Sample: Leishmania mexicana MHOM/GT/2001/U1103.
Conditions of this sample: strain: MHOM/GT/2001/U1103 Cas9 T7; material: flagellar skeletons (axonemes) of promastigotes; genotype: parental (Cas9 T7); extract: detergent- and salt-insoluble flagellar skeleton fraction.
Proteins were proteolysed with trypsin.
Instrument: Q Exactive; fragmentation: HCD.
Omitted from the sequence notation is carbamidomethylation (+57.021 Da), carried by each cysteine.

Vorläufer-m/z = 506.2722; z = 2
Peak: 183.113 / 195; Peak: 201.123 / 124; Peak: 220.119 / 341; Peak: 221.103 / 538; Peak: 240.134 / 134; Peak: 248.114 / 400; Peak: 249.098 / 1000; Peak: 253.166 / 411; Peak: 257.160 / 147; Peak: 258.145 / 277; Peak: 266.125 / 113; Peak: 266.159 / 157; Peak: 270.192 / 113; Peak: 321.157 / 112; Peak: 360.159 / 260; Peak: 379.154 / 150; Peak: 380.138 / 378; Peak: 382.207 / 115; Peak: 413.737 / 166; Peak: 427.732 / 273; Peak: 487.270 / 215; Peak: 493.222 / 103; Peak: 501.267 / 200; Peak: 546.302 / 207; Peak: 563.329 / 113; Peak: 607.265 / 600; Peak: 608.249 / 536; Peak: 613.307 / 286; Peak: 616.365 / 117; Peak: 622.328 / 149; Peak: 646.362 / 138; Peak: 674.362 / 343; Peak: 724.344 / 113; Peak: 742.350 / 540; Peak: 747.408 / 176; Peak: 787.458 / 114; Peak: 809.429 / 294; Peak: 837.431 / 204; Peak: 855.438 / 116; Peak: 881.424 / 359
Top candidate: LREFQYR
Conf.: 99%
Other candidates: -
Mods: none
Chemical formula: C46H70N14O12
Precursor error: +0.1 ppm
Bond coverage: 5 of 6
Explained peaks: 613.307 y4, 742.350 y5, 270.192 b2, 546.302 b4, 674.362 b5, 837.431 b6, 321.157 y2-NH3, 724.344 y5-H2O, 881.424 y6-NH3, 253.166 b2-NH3, 382.207 b3-NH3, 646.362 a5, 809.429 a6